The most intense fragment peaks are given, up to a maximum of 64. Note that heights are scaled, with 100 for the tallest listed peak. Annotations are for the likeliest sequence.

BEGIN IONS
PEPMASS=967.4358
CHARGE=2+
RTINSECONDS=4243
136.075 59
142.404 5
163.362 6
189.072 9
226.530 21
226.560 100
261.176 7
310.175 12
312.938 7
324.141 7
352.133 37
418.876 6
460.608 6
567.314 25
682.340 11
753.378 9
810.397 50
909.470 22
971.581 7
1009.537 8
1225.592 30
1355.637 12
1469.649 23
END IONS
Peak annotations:
136.08: Imm-Y
810.40: y8
352.13: b3
1225.59: y12
567.31: y5
1469.65: y14
909.47: y9
310.18: y2
682.34: y6
189.07: b2
753.38: y7
324.14: a3
Sequences that fit: {"MGYLDEGC(cam)VVGADGSLYK": "high"}
Bond coverage: 10 of 17
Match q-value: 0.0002
Source protein: Phosphotransferase (FOMPIDRAFT_1023050, S8EAM8)
Protein positions: 423-440
Observed mass: 1932.857 Da

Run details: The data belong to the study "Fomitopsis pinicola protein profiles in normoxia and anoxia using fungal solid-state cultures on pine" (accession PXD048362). The origin of the sample is Fomitopsis pinicola. Cleavage enzyme: trypsin. Data acquired on Orbitrap Exploris 480.